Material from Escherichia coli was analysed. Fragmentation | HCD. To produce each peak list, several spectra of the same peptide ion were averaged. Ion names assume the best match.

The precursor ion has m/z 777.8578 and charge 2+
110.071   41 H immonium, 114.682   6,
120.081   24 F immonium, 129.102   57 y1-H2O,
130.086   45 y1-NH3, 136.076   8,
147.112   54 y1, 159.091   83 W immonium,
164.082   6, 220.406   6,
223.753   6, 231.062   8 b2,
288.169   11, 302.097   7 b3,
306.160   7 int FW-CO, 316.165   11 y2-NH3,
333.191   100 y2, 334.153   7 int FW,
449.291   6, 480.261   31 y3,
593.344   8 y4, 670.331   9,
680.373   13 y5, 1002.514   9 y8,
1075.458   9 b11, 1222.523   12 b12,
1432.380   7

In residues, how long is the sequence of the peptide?
The peptide is 14 residues long.

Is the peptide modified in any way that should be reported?
Yes, the peptide is modified: deamidation on N1 and deamidation on N2.

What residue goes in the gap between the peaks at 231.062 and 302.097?
Subtraction gives 71.035, which matches the residue mass of alanine (A) (71.037).

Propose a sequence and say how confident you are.
N[Deamidated]N[Deamidated]AGGHANHSLFWK
Estimated probability: 0.99

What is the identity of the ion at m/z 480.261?
The ion y3 accounts for m/z 480.261: the last 3 residues (FWK), charge 1+.

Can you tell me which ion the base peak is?
The ion at m/z 333.191 is y2, corresponding to the last 2 residues (WK), charge 1+.